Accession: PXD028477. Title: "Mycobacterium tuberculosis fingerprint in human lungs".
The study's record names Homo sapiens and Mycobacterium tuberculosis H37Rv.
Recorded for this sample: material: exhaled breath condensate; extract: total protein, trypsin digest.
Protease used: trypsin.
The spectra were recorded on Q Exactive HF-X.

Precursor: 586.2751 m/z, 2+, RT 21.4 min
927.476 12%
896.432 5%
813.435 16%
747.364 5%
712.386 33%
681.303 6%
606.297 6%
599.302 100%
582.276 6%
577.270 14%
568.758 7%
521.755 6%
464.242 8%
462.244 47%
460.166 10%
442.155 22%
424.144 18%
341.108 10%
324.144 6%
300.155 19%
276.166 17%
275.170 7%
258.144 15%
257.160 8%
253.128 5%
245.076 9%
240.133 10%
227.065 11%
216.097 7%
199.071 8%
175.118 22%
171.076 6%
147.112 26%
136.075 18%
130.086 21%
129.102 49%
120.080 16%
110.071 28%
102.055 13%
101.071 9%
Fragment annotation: {"102.055": "a1", "110.071": "imm. H", "175.118": "y1", "216.097": "int. NT", "227.065": "b2-H2O", "245.076": "b2", "276.166": "y2", "300.155": "y4^2", "324.144": "int. HW", "341.108": "b3-H2O", "442.155": "b4-H2O", "460.166": "b4", "462.244": "y3", "464.242": "y7^2", "521.755": "y8^2", "577.270": "precursor-H2O^2", "582.276": "y4-NH3", "599.302": "y4", "712.386": "y5", "813.435": "y6", "927.476": "y7"}
Possible identities: {"EDNTIHWTR": "99%"}
Modified residues: none | Chemical formula: C50H74N16O17 | Calculated monoisotopic mass: 1170.5418 Da | Error: -5.2 ppm | Share of listed intensity explained: 63% | Bonds covered: 8 of 8 | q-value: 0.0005 | Observed mass: 1170.536 Da